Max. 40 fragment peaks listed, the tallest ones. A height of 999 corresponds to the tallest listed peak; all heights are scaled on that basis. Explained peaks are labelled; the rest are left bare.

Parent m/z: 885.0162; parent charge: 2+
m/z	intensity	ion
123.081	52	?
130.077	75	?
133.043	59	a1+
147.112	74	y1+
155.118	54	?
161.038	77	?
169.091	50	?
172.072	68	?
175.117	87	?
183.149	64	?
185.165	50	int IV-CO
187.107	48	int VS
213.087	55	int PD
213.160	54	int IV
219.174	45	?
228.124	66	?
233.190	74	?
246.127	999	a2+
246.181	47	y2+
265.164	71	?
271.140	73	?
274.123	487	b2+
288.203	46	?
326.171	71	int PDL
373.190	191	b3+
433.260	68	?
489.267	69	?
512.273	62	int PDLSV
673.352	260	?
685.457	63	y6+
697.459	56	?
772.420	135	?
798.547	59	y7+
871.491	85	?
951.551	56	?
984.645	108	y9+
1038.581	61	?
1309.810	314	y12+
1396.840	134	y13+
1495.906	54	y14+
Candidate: C(+57.02)IVSPDLSVLNLVIVK
Probability: 99%
Modifications: carbamidomethylation on C1; Elemental formula: C80H141N19O23S; Error: +0.6 ppm; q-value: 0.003; Neutral mass: 1768.018 Da; Cleavage: one end was not made by the enzyme; Residues the ladder does not order: C1-I2, P5-L7, S8-V9, N11-I14

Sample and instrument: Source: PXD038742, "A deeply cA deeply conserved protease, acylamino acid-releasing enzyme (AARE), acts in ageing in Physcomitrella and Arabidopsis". Recorded for this sample: organism: Physcomitrella patens. Protease used: trypsin. Mass spectrometer used: Q Exactive.